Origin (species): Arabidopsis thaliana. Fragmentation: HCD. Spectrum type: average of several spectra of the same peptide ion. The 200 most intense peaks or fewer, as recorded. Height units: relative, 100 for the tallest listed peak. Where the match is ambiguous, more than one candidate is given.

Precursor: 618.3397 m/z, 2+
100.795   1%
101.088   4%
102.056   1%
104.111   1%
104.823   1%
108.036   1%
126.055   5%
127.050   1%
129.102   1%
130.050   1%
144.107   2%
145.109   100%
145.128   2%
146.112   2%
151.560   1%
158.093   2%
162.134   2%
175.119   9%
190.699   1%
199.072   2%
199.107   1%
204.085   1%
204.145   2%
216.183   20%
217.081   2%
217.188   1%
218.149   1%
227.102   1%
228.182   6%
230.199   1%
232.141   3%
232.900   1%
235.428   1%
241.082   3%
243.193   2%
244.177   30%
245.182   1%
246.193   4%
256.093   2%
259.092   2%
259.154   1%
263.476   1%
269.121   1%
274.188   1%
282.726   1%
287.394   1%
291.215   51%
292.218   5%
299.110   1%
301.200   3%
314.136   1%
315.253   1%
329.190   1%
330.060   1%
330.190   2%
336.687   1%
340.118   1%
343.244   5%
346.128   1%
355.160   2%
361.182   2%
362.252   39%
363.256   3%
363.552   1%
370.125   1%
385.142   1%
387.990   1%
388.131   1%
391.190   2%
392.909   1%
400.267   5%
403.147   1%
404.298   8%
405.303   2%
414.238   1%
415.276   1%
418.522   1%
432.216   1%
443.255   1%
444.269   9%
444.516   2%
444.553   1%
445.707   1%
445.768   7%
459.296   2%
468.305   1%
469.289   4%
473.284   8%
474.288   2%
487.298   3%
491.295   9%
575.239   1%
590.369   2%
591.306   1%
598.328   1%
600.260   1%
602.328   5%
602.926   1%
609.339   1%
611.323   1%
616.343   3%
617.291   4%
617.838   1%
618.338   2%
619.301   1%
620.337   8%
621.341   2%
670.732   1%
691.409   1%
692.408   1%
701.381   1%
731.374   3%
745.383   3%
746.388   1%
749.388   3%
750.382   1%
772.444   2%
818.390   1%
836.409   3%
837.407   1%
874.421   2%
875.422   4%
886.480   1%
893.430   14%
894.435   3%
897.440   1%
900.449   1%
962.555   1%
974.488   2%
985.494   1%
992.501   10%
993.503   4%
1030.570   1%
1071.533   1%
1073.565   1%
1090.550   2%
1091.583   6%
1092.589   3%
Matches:
1. (+144.10)-VVGSEEEAK(+144.10) (prob. 0.99)
Cleavages seen: 8 of 8
Order not fixed by the main ion series: none
Peak assignments: 145.109: intact tag, 291.215: y1, 362.252: y2, 244.177: b1, 216.183: a1, 893.430: y7, 992.501: y8, 491.295: y3, 473.284: y3-H2O, 620.337: y4, 602.328: y4-H2O, 292.218: y1 iso1, 400.267: b3, 343.244: b2, 469.289: b4-H2O, 875.422: y7-H2O, 993.503: y8 iso1, 363.256: y2 iso1, 894.435: y7 iso1, 836.409: y6, 241.082: int EE-H2O, 745.383: b6, 731.374: y5-H2O, 487.298: b4, 749.388: y5, 616.343: b5, 146.112: intact tag iso1, 618.338: prec++, 217.081: int SE, 874.421: b7, 621.341: y4 iso1, 974.488: y8-H2O, 199.072: int SE-H2O, 259.092: int EE, 474.288: y3-H2O iso1, 274.188: y1-NH3, 315.253: a2, 598.328: b5-H2O, 403.147: int GSEE, 245.182: b1 iso1, 750.382: y5 iso1, 388.131: int EEE, 217.188: a1 iso1, 837.407: y6 iso1, 346.128: int SEE, 746.388: b6 iso1, 102.056: E immonium, 609.339: prec-H2O++, 370.125: int EEE-H2O